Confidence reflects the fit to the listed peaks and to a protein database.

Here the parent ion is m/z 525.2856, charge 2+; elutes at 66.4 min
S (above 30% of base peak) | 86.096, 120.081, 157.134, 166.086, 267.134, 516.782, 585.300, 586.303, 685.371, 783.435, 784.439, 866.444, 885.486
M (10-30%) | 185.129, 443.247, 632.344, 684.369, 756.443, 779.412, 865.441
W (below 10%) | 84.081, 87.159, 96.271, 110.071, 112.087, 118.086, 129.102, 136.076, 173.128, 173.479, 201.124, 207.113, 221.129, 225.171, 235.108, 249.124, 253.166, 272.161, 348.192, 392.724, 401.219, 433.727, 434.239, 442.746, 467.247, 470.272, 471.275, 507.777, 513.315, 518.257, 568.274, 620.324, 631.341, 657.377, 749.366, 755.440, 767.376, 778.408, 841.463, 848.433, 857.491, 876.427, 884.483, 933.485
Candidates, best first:
* RLAEDVVTF (0.99)
Modified residues: none | Mass error: +1.3 ppm | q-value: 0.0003 | Species: Homo sapiens | Neutral mass: 1048.557 Da | Residues whose order the peaks leave open: R1-E4
Peak identities: 86.10 is immonium L/I, 112.09 is immonium R-NH3, 120.08 is immonium F, 166.09 is y1+, 249.12 is y2-H2O+, 253.17 is b2-NH3+, 267.13 is y2+, 348.19 is y3-H2O+, 442.75 is b8++, 470.27 is b4+, 568.27 is b5-NH3+, 585.30 is b5+, 684.37 is b6+, 755.44 is a7+, 783.44 is b7+, 884.48 is b8+
Looks chimeric with: ALSFIRDEV, 2+, precursor 525.29. Ions: 118.09 is y1+, 185.13 is b2+, 272.16 is b3+, 518.26 is y4+, 631.34 is y5+, 778.41 is y6+, 865.44 is y7+

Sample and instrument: Organism: Homo sapiens. The sample: run type: fraction series; strain: SK-N-MC expressing HLA-A*02:01; material: cells; health: Ewing sarcoma; treatment: interferon gamma; dose: 100 IU/mL; time: 24 h; extract: HLA class I peptides (bb7.2 immunoprecipitation); fraction: 2. The peptides were measured without protease digestion. MS/MS on Orbitrap Fusion, fragmentation by HCD.